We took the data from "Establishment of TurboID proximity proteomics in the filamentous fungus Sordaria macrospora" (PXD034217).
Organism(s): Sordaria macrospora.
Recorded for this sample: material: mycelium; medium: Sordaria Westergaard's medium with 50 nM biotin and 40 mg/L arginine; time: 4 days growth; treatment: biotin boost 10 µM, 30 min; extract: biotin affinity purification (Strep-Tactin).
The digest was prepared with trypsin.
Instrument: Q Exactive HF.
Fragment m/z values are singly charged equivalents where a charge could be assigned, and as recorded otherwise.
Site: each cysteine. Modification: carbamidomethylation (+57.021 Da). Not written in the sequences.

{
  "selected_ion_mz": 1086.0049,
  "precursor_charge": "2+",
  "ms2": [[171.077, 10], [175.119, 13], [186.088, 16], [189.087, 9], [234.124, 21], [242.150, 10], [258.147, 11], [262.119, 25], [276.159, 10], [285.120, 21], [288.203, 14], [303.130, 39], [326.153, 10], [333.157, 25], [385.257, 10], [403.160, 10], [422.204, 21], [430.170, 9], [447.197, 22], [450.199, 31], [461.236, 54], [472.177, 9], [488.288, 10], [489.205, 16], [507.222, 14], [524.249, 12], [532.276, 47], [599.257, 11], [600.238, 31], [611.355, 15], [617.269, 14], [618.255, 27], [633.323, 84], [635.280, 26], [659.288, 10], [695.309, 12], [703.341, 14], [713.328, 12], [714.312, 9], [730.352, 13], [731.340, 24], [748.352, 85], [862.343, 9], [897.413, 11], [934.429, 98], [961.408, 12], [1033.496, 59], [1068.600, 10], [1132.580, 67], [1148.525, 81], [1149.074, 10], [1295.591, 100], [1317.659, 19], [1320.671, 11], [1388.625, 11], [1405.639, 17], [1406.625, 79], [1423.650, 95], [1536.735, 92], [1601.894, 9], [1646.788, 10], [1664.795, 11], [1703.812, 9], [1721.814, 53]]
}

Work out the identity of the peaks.
y(2) +EK (276.159), y(4) +GQ (461.236), y(5) +A (532.276), y(6) +T (633.323), y(8) +WD (934.429), y(9) +V (1033.496), y(10) +D (1148.525), y(11) +F (1295.591), y(13) +IQ (1536.735), y(14) +Q (1664.795), y(15) +G (1721.814), b(2) +ST (189.087), b(3) +N (303.130), b(4) +F (450.199), b(5) +G (507.222), b(6) +Q (635.280), y(2)-H2O (258.147), y(14)-H2O (1646.788), y(15)-H2O (1703.812), b(2)-H2O (171.077), b(3)-H2O (285.120), b(5)-H2O (489.205), b(6)-H2O (617.269), b(6)-NH3 (618.255), b(7)-H2O (730.352), b(7)-NH3 (731.340), a(4) (422.204), internal-GQ (186.088), internal-NF-CO (234.124), internal-QI (242.150), internal-NF (262.119), internal-FGQ (333.157), internal-WDT (403.160), internal-NFGQ (447.197)

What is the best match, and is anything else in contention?
STNFGQIQFDVWDTAGQEK
Confidence: 99%

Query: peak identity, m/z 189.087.
m/z: 189.087 | Ion: b(2) | Description: the first 2 residues (ST), charge 1+